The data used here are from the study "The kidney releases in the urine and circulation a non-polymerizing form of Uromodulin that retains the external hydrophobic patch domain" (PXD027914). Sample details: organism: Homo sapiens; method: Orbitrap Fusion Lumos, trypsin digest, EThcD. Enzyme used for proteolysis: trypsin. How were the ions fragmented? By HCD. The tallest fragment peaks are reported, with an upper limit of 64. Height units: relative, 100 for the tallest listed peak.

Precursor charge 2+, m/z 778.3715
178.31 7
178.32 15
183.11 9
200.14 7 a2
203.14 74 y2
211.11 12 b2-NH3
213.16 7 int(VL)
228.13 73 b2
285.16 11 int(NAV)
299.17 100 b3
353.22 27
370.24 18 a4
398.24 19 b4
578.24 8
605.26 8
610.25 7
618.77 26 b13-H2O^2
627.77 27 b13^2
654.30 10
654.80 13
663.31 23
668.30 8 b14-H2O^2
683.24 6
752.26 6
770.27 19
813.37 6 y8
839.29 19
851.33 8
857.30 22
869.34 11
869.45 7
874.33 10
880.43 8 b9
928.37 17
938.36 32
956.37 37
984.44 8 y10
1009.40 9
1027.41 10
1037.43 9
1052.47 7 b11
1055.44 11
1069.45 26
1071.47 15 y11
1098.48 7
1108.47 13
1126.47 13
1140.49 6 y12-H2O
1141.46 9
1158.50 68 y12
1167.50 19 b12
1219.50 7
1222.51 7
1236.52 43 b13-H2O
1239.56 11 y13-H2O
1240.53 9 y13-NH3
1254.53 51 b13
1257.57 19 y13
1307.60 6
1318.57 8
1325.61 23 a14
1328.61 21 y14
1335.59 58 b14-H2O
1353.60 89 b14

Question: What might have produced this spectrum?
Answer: LNAVSSGNHGDDSVLA (confidence 99%)

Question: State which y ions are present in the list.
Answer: y2, y8, y10, y11, y12, y13 and y14.